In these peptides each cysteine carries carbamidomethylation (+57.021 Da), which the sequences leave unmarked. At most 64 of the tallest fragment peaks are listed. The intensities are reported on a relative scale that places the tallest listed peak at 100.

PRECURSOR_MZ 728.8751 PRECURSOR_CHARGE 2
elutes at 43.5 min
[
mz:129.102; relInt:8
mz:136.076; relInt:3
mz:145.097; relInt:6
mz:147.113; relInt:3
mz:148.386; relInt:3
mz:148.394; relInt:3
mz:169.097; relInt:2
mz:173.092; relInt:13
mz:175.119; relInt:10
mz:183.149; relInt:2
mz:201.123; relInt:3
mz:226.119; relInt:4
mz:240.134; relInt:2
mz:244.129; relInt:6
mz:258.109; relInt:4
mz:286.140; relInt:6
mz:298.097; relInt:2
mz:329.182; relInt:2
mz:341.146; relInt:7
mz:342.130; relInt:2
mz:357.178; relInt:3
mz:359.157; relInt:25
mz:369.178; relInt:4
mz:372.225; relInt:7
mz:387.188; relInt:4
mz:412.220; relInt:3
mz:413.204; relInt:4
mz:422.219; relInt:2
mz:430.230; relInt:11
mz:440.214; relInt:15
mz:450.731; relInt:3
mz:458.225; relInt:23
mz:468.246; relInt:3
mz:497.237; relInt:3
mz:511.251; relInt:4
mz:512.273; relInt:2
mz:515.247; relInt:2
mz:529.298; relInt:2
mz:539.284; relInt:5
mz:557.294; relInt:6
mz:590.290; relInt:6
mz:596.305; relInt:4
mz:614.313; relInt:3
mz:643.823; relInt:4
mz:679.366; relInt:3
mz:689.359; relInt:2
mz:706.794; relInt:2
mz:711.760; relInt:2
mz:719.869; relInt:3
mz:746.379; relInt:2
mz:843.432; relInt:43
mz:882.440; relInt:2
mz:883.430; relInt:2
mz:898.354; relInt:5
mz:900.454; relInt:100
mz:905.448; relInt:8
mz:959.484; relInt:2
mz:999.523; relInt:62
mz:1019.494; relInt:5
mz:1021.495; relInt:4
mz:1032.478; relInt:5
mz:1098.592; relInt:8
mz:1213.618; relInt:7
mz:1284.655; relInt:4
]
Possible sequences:
1. TAADVVGPGVNSVDR | secure, 99%
Formula: C60H101N19O23
Explained intensity: 78%
Peak labels: y1 175.119, y5 590.290, y6 689.359, y7 746.379, y8 843.432, y8(2+) 422.219, y9 900.454, y9(2+) 450.731, y10 999.523, y11 1098.592, y12 1213.618, y13 1284.655, b2 173.092, b3 244.129, b4 359.157, b5 458.225, b6 557.294, b7 614.313, y9-H2O 882.440, y9-NH3 883.430, b3-H2O 226.119, b4-H2O 341.146, b5-H2O 440.214, b6-H2O 539.284, b7-H2O 596.305, a2 145.097, a5 430.230, a6 529.298, prec-H2O(2+) 719.869, int AAD 258.109, int ADV 286.140, int AADV 357.178

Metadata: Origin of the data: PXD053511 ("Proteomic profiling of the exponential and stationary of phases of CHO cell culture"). The material is from Cricetulus griseus. Sample conditions: strain: CHO-K1GS (non-antibody producing); material: cell pellet; medium: CD FortiCHO with 4 mM L-glutamine; treatment: cycloheximide before harvest; dose: 100 µg/ml for 5 min; time: 96 h (exponential phase). Digested with trypsin. Fragmentation by HCD; spectra measured on Orbitrap Eclipse.